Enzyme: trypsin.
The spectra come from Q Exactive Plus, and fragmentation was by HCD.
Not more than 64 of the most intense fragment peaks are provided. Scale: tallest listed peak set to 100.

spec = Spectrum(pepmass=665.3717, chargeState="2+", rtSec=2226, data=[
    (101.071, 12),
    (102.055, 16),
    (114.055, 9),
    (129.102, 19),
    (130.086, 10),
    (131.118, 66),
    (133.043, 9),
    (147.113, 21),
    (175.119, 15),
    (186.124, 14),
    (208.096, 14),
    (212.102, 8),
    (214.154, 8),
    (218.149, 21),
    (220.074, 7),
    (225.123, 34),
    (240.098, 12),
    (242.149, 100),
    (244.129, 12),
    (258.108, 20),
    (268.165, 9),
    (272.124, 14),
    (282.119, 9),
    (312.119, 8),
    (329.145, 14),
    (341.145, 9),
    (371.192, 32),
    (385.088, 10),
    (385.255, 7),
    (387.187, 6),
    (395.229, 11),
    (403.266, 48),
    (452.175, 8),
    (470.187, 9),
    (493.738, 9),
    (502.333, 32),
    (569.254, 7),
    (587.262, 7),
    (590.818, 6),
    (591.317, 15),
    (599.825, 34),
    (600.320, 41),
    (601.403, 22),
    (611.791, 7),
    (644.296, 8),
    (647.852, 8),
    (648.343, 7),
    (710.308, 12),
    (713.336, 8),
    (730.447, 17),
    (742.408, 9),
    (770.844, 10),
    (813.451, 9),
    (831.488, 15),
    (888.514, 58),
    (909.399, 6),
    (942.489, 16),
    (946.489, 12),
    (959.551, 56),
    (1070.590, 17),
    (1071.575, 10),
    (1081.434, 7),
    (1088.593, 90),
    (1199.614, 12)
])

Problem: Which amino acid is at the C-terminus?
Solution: Lysine, symbol K.

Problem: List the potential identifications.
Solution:
1) IQEAGTEVVK(+57.02)AK, probability 0.90

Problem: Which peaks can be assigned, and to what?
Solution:
y(1) +K: 147.11
y(2) +A: 218.15
y(3) +K(+57.02): 403.27
y(4) +V: 502.33
y(5) +V: 601.40
y(6) +E: 730.45
y(7) +T: 831.49
y(8) +G: 888.51
y(9) +A: 959.55
y(10) +E: 1088.59
b(2) +IQ: 242.15
b(3) +E: 371.19
y(1)-H2O: 129.10
y(1)-NH3: 130.09
y(3)-H2O: 385.26
y(10)-H2O: 1070.59
y(10)-NH3: 1071.58
y(11)-NH3: 1199.61
y(11)-H2O(2+): 599.83
y(11)-NH3(2+): 600.32
b(2)-NH3: 225.12
a(2): 214.15
int QE-H2O: 240.10
int QE: 258.11
int QEA: 329.15
int GTEV: 387.19
Imm-Q: 101.07
Imm-E: 102.06